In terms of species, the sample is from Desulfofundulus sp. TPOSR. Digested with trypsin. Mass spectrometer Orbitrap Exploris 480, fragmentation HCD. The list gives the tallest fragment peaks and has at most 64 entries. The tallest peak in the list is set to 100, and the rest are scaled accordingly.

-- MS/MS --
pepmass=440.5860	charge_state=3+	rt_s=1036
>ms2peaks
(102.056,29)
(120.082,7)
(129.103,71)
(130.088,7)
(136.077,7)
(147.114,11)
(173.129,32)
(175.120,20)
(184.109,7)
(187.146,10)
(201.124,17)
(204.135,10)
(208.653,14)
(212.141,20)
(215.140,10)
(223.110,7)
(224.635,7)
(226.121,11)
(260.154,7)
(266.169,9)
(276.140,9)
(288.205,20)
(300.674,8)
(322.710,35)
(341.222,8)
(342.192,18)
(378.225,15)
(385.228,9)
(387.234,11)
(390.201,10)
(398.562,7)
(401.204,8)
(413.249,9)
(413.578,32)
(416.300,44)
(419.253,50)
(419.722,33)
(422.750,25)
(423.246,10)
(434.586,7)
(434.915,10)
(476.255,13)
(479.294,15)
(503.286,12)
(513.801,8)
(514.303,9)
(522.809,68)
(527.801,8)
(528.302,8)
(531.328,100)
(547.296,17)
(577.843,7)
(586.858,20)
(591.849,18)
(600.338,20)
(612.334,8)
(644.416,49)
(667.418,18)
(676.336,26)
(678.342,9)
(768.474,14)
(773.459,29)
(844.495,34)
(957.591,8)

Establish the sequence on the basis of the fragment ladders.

Precursor m/z = 440.5860, charge = 3+, neutral mass = 1318.736 Da.

y ladder (C-terminus first), start = water + proton (19.018):
y1 175.120: +156.102 = R
y2 288.205: +113.085 = L/I
y3 416.300: +128.095 = K
y4 531.328: +115.028 = D
y5 644.416: +113.088 = L/I
y6 773.459: +129.043 = E
y7 844.495: +71.036 = A
y8 957.591: +113.096 = L/I
Spacing between the final y ion and MH+: 362.15 = a gap of unknown composition

b ladder (N-terminus first), start = proton (1.007):
b2 276.140: +275.133 = possibly F + Q, or K + M(+15.99)
b4 476.255: +200.115 = possibly L/I + S, or T + V
b5 547.296: +71.041 = A
b6 676.336: +129.040 = E

The complement of y 957.591 lies 87.02 from b 276.140: S

Sequence with mass gaps: [gap 275.133]SLAELDKLR. L is written for L/I.

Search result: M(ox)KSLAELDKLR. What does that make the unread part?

275.133: M(ox)K, 275.130 by calculation
Peptide mass: 1318.728 Da (calculated).

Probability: 0.99
Interpreted peaks: 531.328 y4, 522.809 y9++, 419.253 p-CH4SO+++, 644.416 y5, 416.300 y3, 322.710 y5++, 844.495 y7, 173.129 internal SL-CO, 773.459 y6, 102.056 imm. E, 676.336 b6, 422.750 y7++, 288.205 y2, 212.141 b2-CH4SO, 586.858 y10++, 175.120 y1, 201.124 internal SL, 547.296 b5, 479.294 y8++, 378.225 y6-H2O++, 208.653 y3++, 476.255 b4, 387.234 y6++, 434.915 p-NH3+++, 276.140 b2, 514.303 y4-NH3, 266.169 y4++, 513.801 y9-H2O++, 401.204 internal SLAE, 957.591 y8, 434.586 p-H2O+++